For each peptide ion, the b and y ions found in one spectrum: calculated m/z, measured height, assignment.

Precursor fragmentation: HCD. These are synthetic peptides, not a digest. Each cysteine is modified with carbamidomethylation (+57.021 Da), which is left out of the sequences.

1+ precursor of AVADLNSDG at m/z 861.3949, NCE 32
171.1128	649	b2
191.0663	40	y2
242.1499	160	b3
278.0983	80	y3
357.1768	999	b4
392.1412	140	y4
470.2609	260	b5
505.2253	100	y5
584.3038	130	b6
620.2522	30	y6
671.3359	70	b7
786.3629	30	b8

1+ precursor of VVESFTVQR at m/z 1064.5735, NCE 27
175.1190	539	y1
199.1441	40	b2
303.1775	80	y2
402.2459	90	y3
415.2187	90	b4
650.3621	70	y5
663.3348	220	b6
737.3940	999	y6
762.4033	120	b7
890.4618	80	b8

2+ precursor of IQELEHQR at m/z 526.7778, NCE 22
175.1190	120	y1
242.1499	569	b2
303.1775	120	y2
371.1925	190	b3
406.2065	90	y6^2+
440.2365	190	y3
470.2358	490	y7^2+
569.2791	160	y4
613.3192	60	b5
682.3631	290	y5
750.3781	110	b6
811.4057	999	y6
878.4366	90	b7
939.4643	100	y7

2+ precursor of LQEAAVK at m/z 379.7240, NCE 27
147.1128	509	y1
242.1499	320	b2
246.1812	190	y2
317.2183	120	y3
323.1819	130	y6^2+
388.2554	240	y4
517.2980	999	y5
645.3566	719	y6